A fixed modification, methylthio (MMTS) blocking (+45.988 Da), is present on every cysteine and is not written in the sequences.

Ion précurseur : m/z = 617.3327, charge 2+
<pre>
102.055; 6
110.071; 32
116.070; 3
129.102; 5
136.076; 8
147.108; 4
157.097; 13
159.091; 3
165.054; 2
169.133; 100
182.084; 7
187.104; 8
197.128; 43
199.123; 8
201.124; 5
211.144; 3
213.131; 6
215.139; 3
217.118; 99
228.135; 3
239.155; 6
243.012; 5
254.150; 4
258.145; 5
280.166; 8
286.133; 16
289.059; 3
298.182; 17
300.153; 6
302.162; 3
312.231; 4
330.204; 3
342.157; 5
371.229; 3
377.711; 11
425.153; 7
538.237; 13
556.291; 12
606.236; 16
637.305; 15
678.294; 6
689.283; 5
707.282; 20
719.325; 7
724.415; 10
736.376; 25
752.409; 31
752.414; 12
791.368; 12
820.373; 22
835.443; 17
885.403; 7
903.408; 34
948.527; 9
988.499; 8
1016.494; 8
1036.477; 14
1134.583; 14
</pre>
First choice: VGELVVVLCEK
Probability: 99%
Could also be: -
Precursor mass error: -0.0 ppm
Share of listed intensity explained: 16%
Cleavages seen: 8 of 10
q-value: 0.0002
Neutral mass: 1232.651 Da
Residues the ladder does not order: C9-K11
Explained peaks: E immonium 102.055, a2 129.102, b2 157.097, a3 258.145, y3 425.153, y4 538.237, y5 637.305, y6 736.376, y7 835.443, y8 948.527, y10 1134.583

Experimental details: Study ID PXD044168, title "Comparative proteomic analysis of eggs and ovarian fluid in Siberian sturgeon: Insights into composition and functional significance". Species sampled: Acipenser baerii. The digesting enzyme was trypsin. The peptides were measured on Orbitrap Exploris 480.